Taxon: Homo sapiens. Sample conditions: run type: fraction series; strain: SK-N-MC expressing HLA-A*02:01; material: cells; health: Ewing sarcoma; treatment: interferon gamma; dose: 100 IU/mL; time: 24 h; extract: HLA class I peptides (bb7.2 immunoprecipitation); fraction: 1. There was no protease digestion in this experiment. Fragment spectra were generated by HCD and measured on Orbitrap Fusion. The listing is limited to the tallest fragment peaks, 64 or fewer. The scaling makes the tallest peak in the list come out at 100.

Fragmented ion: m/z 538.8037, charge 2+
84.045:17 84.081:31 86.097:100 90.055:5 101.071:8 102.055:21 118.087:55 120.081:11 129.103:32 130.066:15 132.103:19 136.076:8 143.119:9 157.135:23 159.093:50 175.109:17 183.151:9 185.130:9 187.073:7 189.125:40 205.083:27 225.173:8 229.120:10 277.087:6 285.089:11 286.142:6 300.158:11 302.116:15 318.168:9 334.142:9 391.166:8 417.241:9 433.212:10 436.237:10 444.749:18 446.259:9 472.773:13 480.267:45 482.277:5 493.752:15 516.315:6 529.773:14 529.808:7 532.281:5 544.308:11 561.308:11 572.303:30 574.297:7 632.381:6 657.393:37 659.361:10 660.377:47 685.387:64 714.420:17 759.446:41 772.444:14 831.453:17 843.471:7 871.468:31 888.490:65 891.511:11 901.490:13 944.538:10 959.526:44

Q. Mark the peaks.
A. 84.045 (imm(E-H2O)); 84.081 (imm(K-NH3)); 102.055 (imm(E)); 118.087 (y1); 120.081 (imm(F)); 189.125 (y2); 286.142 (int. DAV); 300.158 (y3-H2O); 318.168 (y3); 334.142 (int. FDA); 417.241 (y4); 433.212 (int. VFDA); 436.237 (b8-NH3++); 444.749 (b8++); 480.267 (b9++); 561.308 (b5); 632.381 (a6); 660.377 (b6); 759.446 (b7); 871.468 (b8-NH3); 888.490 (b8); 959.526 (b9)

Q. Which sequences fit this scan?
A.
  KVFDAVVEAV: 0.99

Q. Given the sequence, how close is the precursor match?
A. The calculated m/z is 538.8030, so the error is +1.4 ppm.